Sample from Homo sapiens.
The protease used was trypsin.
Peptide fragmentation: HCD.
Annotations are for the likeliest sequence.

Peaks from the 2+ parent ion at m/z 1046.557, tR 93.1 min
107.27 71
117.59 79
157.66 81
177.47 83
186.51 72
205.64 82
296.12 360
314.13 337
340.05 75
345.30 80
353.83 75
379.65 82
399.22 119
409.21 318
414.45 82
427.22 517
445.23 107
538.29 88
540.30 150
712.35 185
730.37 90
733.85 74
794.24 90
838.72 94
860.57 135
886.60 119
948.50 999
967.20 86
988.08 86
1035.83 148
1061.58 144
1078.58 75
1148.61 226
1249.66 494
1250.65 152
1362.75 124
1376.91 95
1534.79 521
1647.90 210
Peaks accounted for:
538.29: y4
948.50: y8
1061.58: y9 +I
1148.61: y10 +S
1249.66: y11 +T
1362.75: y12 +I
1534.79: y14 +GD
1647.90: y15 +L
445.23: b4
730.37: b7 +LGD
314.13: b3-H2O
427.22: b4-H2O
540.30: b5-H2O
712.35: b7-H2O
399.22: ILGD internal
Candidates, best first: {"(ac)-TSTILGDITSIPELADYIK": "90%"}
Modified residues: acetylation on the N-terminus; Calculated monoisotopic mass: 2091.0987 Da; Cleavages seen: 8 of 18; Species: Homo sapiens; Neutral mass: 2091.099 Da; Residues whose order the peaks leave open: T1-I4, G6-D7, P12-A15, D16-K19